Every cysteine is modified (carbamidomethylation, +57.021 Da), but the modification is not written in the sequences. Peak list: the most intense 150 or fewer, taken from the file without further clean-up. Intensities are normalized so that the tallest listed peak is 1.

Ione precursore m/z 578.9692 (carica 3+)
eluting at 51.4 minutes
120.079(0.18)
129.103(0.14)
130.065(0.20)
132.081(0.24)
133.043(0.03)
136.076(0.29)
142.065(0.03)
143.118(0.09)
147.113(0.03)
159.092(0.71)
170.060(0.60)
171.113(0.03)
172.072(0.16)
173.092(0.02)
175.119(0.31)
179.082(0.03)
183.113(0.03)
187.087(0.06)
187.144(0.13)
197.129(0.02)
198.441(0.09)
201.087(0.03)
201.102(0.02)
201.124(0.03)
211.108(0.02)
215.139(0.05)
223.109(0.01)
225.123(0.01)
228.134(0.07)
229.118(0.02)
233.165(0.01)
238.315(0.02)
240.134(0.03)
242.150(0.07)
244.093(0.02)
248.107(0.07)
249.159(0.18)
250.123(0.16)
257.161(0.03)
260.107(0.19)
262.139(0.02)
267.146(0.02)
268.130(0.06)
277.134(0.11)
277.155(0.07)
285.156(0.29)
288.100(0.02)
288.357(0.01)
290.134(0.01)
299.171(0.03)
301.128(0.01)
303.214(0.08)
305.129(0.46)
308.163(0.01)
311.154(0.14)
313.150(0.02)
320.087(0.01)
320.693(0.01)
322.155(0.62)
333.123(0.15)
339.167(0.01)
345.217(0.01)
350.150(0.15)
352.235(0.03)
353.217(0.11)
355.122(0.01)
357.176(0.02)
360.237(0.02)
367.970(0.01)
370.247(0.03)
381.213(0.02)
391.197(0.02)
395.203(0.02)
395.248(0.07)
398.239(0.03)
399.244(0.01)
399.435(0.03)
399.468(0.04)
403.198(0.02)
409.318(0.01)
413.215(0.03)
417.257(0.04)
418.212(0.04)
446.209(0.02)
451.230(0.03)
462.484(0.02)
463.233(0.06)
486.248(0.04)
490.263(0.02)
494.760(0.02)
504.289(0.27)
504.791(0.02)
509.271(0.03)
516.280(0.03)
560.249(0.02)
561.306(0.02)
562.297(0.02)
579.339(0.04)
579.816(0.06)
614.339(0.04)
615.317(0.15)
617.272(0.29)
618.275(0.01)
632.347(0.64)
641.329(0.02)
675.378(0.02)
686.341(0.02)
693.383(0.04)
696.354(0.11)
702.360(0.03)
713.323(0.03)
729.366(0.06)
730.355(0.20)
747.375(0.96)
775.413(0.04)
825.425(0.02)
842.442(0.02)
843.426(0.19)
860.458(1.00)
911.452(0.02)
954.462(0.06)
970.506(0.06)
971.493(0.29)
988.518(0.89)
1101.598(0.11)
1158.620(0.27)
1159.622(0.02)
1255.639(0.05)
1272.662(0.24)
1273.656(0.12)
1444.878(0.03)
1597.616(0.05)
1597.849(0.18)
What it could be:
* WYLNGLQLDQSNKR [99%]
PTMs: none | Precursor error: +0.5 ppm | Matched intensity: 66% | Order not fixed by the main ion series: W1-Y2
Fragment assignments: 175.119 = y1+, 303.214 = y2+, 417.257 = y3+, 504.289 = y4+, 632.347 = y5+, 860.458 = y7+, 494.760 = y8++, 1101.598 = y9+, 1158.620 = y10+, 1272.662 = y11+, 693.383 = y12++, 350.150 = b2+, 463.233 = b3+, 747.375 = b6+, 988.518 = b8+, 399.244 = y3-H2O+, 614.339 = y5-H2O+, 615.317 = y5-NH3+, 308.163 = y5-NH3++, 842.442 = y7-H2O+, 843.426 = y7-NH3+, 486.248 = y8-NH3++, 1255.639 = y11-NH3+, 560.249 = b4-NH3+, 617.272 = b5-NH3+, 729.366 = b6-H2O+, 730.355 = b6-NH3+, 970.506 = b8-H2O+, 971.493 = b8-NH3+, 322.155 = a2+, 143.118 = internal GL-CO, 171.113 = internal GL, 172.072 = internal NG, 201.124 = internal LD-CO, 228.134 = internal LN, 229.118 = internal LD, 242.150 = internal LQ, 244.093 = internal DQ, 249.159 = internal YL-CO, 277.155 = internal YL, 285.156 = internal LNG, 299.171 = internal GLQ, 357.176 = internal QLD, 391.197 = internal YLN, 398.239 = internal LNGL, 413.215 = internal NGLQ, 136.076 = immonium Y, 159.092 = immonium W, 618.275 = b5-NH3+ iso1, 1159.622 = y10+ iso1, 1273.656 = y11+ iso1

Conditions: The sample analysed here came from Schistosoma mansoni. Sample details: material: esophageal fragment; time: adult, 45 days after mouse infection. Proteins were proteolysed with trypsin.